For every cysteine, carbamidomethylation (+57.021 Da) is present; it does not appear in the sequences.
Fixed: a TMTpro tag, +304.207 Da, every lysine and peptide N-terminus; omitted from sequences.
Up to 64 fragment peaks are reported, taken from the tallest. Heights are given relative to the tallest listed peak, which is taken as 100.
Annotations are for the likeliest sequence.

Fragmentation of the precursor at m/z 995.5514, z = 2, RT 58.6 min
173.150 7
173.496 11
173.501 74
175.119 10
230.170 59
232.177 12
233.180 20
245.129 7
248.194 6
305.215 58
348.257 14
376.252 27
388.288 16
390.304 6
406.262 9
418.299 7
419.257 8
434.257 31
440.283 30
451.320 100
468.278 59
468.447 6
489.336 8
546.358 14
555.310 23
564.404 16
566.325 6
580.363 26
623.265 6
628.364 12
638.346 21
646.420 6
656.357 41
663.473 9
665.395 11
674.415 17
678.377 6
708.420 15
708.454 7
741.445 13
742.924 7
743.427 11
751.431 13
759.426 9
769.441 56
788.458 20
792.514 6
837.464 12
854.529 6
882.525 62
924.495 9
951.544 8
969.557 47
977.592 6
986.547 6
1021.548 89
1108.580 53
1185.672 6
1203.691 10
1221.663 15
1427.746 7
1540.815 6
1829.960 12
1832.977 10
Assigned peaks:
451.320  y1
580.363  y2
708.420  y3
837.464  y4
924.495  y5
1021.548  y6
1108.580  y7
1221.663  y8
468.278  b1
555.310  b2
656.357  b3
769.441  b4
882.525  b5
969.557  b6
638.346  b3-18
751.431  b4-18
951.544  b6-18
440.283  a1
628.364  a3
741.445  a4
854.529  a5
986.547  parent-18^2+
305.215  intact tag
Possible sequences:
* YSTLLSPSEQEK | 0.99
Calculated mass: 1989.0916 Da | Mass error: -1.7 ppm | Measured neutral mass: 1989.088 Da | Order not fixed by the main ion series: none

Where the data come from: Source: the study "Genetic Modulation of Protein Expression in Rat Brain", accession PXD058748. Material from Rattus norvegicus was analysed. Experimental condition: material: whole brain. The proteins had been digested by trypsin. Instrument: Orbitrap Fusion (fragmentation by HCD).